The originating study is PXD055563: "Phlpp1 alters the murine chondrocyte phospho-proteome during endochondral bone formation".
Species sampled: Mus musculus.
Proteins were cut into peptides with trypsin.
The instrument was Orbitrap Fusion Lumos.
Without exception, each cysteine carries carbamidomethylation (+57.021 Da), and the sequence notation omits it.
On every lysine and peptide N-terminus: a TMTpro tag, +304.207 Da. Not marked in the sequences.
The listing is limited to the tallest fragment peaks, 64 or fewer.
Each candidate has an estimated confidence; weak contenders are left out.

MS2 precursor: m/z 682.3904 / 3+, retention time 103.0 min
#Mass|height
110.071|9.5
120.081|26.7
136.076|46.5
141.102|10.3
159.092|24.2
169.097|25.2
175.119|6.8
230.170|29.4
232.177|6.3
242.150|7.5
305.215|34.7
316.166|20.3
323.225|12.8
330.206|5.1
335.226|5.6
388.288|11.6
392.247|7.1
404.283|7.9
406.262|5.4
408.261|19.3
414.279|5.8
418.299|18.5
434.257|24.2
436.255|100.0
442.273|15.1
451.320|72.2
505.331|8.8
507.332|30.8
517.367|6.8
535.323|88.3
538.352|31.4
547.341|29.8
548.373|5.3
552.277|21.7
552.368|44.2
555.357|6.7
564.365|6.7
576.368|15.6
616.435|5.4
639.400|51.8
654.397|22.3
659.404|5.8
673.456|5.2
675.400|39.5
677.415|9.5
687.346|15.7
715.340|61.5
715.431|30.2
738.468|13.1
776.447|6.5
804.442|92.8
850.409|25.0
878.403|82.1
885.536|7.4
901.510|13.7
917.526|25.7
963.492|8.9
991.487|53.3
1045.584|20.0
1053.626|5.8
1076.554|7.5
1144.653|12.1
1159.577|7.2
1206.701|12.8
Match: EIQELQVWYTK
Certainty: 99%
Modifications: only the fixed ones; Precursor error: +0.2 ppm; Intensity explained: 35%; Protein match: Galactocerebrosidase (Galc, P54818); Position in protein: 419-429; Protein's organism: Mus musculus; Precursor neutral mass: 2044.149 Da; Residues the ladder does not order: none
Annotated peaks: {"136.076": "Imm-Y", "159.092": "Imm-W", "305.215": "intact tag", "406.262": "a1", "434.257": "b1", "451.320": "y1", "547.341": "b2", "552.368": "y2", "675.400": "b3", "715.431": "y3", "776.447": "a4", "804.442": "b4", "901.510": "y4", "917.526": "b5", "1045.584": "b6", "1144.653": "b7"}